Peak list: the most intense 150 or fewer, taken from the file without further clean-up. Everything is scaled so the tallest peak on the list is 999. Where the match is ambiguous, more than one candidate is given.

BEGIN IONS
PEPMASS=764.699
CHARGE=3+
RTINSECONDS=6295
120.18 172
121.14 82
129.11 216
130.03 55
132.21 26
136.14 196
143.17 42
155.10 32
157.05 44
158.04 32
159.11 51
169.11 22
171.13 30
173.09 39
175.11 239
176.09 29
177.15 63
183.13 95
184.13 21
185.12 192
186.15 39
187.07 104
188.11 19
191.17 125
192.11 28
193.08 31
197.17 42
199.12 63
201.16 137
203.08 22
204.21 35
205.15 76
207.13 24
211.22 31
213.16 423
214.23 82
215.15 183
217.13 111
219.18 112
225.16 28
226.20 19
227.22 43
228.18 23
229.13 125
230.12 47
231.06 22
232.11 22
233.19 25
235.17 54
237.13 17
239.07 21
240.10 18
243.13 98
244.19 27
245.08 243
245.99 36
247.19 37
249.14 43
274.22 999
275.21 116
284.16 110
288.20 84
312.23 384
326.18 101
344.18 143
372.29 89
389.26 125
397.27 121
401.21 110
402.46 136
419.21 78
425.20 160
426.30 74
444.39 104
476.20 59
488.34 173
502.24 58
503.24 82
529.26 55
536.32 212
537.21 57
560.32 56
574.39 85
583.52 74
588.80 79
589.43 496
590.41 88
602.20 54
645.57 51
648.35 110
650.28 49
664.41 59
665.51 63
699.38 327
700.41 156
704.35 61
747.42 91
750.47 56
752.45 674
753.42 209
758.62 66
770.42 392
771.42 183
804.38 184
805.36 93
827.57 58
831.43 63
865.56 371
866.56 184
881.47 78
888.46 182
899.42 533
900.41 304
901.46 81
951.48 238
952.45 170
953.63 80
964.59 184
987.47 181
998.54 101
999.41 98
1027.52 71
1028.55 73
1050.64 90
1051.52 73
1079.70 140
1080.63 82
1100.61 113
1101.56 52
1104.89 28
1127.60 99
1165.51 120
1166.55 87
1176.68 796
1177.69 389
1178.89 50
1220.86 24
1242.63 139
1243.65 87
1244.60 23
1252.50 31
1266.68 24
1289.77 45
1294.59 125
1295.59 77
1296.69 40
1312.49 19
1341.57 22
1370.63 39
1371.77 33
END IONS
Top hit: KFAGEDVGFVDEVEAYFDVR
Posterior probability: 0.99
Modified residues: none; Molecular formula: C105H150N24O34; Calculated mass: 2291.0746 Da; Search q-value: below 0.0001; Measured neutral mass: 2291.075 Da; Residues the ladder does not order: K1-D6
Fragment ions:
175.11 y1
274.22 y2
389.26 y3
536.32 y4
699.38 y5
770.42 y6
899.42 y7
998.54 y8
1127.60 y9
1242.63 y10
1341.57 y11
648.35 b6
747.42 b7
804.38 b8
951.48 b9
1165.51 b11
1294.59 b12
881.47 y7-H2O
964.59 y17-H2O++
574.39 b11-H2O++
1050.64 b10 or b19-H2O++
120.18 imm. F
136.14 imm. Y
537.21 y4 isotope
700.41 y5 isotope
771.42 y6 isotope
805.36 b8 isotope
900.41 y7 isotope
1166.55 b11 isotope
1243.65 y10 isotope
1295.59 b12 isotope

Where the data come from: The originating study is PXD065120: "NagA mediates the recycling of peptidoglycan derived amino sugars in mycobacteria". This one is from Mycolicibacterium smegmatis. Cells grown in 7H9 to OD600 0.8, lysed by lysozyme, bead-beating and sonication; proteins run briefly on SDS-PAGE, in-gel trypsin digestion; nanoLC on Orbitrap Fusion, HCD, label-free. Proteins were digested with trypsin. The spectra were recorded on Orbitrap Fusion. Low-resolution MS/MS; allow 0.5 m/z on fragment masses.